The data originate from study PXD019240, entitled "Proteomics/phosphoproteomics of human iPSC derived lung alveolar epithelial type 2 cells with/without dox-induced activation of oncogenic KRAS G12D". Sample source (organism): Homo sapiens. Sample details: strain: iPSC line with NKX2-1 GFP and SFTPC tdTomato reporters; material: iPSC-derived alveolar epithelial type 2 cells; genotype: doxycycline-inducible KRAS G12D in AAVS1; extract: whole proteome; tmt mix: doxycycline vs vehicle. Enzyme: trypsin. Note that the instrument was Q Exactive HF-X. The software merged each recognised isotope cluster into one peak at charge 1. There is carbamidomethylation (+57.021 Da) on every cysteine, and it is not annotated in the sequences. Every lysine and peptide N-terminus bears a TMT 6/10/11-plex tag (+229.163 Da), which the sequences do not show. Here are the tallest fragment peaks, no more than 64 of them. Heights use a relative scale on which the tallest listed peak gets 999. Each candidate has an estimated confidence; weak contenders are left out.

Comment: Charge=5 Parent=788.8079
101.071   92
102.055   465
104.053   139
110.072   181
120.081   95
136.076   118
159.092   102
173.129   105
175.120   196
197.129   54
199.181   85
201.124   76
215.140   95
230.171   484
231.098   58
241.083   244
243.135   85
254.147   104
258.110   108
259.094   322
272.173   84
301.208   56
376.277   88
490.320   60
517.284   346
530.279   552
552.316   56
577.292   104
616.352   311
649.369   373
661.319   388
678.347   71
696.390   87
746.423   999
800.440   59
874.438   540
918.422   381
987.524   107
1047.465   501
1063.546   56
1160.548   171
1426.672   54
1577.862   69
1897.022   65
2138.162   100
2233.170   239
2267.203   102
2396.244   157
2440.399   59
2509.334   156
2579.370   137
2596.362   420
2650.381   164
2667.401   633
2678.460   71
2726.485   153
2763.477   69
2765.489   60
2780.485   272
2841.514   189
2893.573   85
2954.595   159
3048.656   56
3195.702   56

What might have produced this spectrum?
#1 NADMQEELIASLEEQLKLSGEHSESSTPRPR [0.98]

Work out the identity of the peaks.
immonium Q = 101.071 | immonium E = 102.055 | immonium M = 104.053 | immonium H = 110.072 | SL-CO internal = 173.129 | y(1) = 175.120 | SL internal = 201.124 | EL-CO internal = 215.140 | intact tag = 230.171 | EE-CO internal = 231.098 | EE-H2O internal = 241.083 | EL internal = 243.135 | QE internal = 258.110 | EE internal = 259.094 | y(2) = 272.173 | b(3) = 530.279 | y(10)++ = 577.292 | b(4) = 661.319 | y(7) = 800.440 | b(6) = 918.422 | b(7) = 1047.465 | b(8) = 1160.548 | y(13) = 1426.672 | y(15) = 1897.022 | y(17) = 2138.162 | y(18) = 2267.203 | y(19) = 2396.244 | y(20) = 2509.334 | y(21) = 2596.362 | y(22)-NH3 = 2650.381 | y(22) = 2667.401 | y(23)-NH3 = 2763.477 | y(23) = 2780.485 | y(24) = 2893.573

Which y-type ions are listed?
y1, y2, y7, y10, y13, y15, y17, y18, y19, y20, y21, y22, y23 and y24.

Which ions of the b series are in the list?
b3, b4, b6, b7 and b8.